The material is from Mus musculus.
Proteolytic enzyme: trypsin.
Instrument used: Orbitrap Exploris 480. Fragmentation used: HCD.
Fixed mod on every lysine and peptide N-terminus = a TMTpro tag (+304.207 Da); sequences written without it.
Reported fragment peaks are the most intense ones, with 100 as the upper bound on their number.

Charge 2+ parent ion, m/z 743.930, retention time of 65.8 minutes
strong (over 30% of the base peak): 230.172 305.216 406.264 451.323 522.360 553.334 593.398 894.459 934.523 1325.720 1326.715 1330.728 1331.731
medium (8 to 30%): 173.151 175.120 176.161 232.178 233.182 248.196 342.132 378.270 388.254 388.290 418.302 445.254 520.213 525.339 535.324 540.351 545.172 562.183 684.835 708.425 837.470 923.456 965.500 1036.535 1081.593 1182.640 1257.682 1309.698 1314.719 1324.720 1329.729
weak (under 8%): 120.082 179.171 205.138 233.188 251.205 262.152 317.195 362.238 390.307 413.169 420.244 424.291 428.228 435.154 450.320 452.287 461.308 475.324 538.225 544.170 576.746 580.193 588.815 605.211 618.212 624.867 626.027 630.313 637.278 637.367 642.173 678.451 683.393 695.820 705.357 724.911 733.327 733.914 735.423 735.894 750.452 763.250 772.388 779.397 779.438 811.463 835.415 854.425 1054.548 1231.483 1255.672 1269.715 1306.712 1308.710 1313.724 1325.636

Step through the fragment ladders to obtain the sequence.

The 2+ precursor ion, m/z 743.930, has neutral mass 1485.845 Da.

Series: y; read from: C-terminus; start: water plus a proton (19.018):
y1 451.323: +432.305 = K(+304.21)
y2 522.360: +71.037 = A
y3 593.398: +71.038 = A
y4 708.425: +115.027 = D
y5 837.470: +129.045 = E
y6 934.523: +97.053 = P
y7 1081.593: +147.070 = F
From: last y ion; to: whole peptide (MH+); difference: 405.26 = T with the terminal +304.21

We read the b series from the N-terminus, starting from a proton (1.007):
b1 406.264: +405.257 = T with the terminal +304.21
b2 553.334: +147.070 = F
b4 779.438: +226.104 = a gap consistent with E + P
b5 894.459: +115.021 = D
b6 965.500: +71.041 = A
b7 1036.535: +71.035 = A
Delta mass, final b ion to full peptide (MH+ minus water): 432.31 = K(+304.21)

The assignment is TFPEDAAK, and calculation gives its mass as 1485.832 Da.

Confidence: almost certain, 99%
Fragment assignments: 120.08 = imm. F, 305.22 = tag ion, 342.13 = internal PED, 378.27 = a(1)+, 406.26 = b(1)+, 413.17 = internal PEDA, 451.32 = y(1)+, 522.36 = y(2)+, 525.34 = a(2)+, 535.32 = b(2)-H2O+, 553.33 = b(2)+, 593.40 = y(3)+, 708.43 = y(4)+, 779.44 = b(4)+, 837.47 = y(5)+, 894.46 = b(5)+, 934.52 = y(6)+, 965.50 = b(6)+, 1036.54 = b(7)+, 1081.59 = y(7)+